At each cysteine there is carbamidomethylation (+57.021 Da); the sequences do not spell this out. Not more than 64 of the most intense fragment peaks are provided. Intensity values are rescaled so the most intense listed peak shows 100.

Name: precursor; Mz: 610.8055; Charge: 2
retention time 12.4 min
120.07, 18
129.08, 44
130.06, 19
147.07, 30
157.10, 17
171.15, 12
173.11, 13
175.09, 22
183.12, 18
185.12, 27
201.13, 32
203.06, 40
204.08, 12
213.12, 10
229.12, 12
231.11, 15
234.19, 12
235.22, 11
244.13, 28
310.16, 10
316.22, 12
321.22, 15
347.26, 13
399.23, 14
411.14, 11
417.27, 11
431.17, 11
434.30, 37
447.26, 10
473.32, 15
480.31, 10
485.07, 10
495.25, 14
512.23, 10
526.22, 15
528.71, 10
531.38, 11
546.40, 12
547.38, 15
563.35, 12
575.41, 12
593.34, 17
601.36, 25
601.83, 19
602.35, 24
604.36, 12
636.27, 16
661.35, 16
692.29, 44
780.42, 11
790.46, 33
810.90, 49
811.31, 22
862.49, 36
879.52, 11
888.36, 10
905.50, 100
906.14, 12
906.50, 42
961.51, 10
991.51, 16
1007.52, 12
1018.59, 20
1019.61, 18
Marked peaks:
  129.08 y1-H2O
  147.07 y1
  175.09 a2
  185.12 b2-H2O
  203.06 b2
  316.22 b3
  347.26 y3
  417.27 y4-NH3
  431.17 b4
  434.30 y4
  547.38 y5
  601.83 parent-H2O 2+
  661.35 y6
  790.46 y7
  905.50 y8
  1018.59 y9
Leading candidate: SDIDENISTVK
Assignment confidence: very strong, 99%
Lower-ranked matches: none
Chemical formula: C50H85N13O22 | Monoisotopic mass: 1219.5932 Da | Matched intensity: 36% | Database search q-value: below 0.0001 | Protein match: Glutamine amidotransferase class-I (Nmar_1310, A9A2G7) | Protein positions: 201-211 | Taxon: Nitrosopumilus maritimus

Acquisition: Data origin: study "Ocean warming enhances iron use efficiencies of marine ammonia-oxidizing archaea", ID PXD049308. The biological material was derived from Nitrosopumilus maritimus SCM1. Conditions of this sample: strain: SCM1; material: whole cells; medium: trace metal clean medium with 1 mM ammonia. Digestion: trypsin. Measured on Orbitrap Fusion. Fragment masses are of low resolution, good to about 0.5 m/z.